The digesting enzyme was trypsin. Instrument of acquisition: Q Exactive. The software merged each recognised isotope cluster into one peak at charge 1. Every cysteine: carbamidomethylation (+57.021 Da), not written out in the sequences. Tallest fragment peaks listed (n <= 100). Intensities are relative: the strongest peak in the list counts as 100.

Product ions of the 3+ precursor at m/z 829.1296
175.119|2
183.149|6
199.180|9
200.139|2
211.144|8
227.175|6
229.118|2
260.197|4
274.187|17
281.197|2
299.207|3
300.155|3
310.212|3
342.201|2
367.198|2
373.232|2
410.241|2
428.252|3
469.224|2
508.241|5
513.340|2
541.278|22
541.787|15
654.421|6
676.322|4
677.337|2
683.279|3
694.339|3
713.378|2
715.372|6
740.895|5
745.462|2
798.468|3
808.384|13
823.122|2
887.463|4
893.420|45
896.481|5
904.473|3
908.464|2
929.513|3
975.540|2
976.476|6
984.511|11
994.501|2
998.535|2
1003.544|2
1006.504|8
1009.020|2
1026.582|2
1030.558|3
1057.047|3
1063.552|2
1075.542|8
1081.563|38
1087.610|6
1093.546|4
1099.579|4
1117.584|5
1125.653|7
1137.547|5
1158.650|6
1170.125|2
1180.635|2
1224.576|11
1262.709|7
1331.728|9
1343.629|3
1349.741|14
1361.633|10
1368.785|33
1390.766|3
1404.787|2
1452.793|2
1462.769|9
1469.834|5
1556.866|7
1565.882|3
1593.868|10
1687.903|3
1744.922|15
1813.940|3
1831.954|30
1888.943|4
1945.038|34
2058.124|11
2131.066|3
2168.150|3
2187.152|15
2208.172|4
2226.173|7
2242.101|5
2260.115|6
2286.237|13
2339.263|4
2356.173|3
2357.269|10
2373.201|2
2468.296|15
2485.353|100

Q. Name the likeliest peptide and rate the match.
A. KAVEILSGMSTPLALNDRESLLK 99%

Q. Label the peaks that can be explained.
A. 260.197 = y2 +LK, 745.462 = y6, 373.232 = y6^2+, 1087.610 = y9 +LND, 1158.650 = y10 +A, 1368.785 = y12 +PL, 1469.834 = y13 +T, 1556.866 = y14 +S, 1687.903 = y15 +M, 1744.922 = y16 +G, 1831.954 = y17 +S, 1945.038 = y18 +L, 2058.124 = y19 +I, 2187.152 = y20 +E, 2286.237 = y21 +V, 2357.269 = y22 +A, 200.139 = b2 +KA, 299.207 = b3 +V, 428.252 = b4 +E, 654.421 = b6 +IL, 798.468 = b8 +SG, 929.513 = b9 +M, 1117.584 = b11 +ST, 1057.047 = b20^2+, 2226.173 = b21 +L, 2339.263 = b22 +L, 1170.125 = b22^2+, 1452.793 = y13-NH3, 1813.940 = y17-H2O, 281.197 = b3-H2O, 410.241 = b4-H2O, 998.535 = b10-H2O, 1099.579 = b11-H2O, 2208.172 = b21-H2O, 823.122 = precursor-H2O^3+, 2485.353 = precursor, 300.155 = int. AVE, 342.201 = int. VEI